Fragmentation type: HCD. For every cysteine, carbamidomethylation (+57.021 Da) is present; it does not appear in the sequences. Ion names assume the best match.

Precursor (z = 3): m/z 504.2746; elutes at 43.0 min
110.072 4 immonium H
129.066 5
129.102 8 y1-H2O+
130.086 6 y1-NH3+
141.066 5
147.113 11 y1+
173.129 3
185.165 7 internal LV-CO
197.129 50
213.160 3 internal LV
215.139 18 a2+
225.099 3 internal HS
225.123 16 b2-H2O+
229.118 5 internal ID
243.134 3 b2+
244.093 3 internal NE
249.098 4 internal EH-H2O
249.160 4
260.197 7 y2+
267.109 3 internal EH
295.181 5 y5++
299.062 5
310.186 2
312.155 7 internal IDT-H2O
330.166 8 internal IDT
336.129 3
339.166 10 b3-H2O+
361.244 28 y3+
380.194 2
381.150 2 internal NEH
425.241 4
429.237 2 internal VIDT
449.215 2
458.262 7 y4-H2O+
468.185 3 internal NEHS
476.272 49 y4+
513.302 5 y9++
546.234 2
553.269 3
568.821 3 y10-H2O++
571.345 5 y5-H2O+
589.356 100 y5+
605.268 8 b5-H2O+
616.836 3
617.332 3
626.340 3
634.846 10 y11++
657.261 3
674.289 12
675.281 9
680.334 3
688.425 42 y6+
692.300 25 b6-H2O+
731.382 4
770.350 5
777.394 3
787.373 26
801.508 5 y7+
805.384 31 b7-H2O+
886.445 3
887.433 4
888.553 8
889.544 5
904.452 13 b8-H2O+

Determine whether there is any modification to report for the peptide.
None to report.

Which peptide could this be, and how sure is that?
ELNEHSLVIDTLK
Match probability: 0.99

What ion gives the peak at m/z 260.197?
The peak at m/z 260.197 is the ion y2+, which here means the last 2 residues (LK), charge 1+.

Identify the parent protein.
Prefoldin subunit 2 (PFDN2, Q9UHV9), residues 50 to 62.

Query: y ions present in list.
y1, y2, y3, y4, y5, y6, y7, y9 and y11.

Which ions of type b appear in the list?
b2.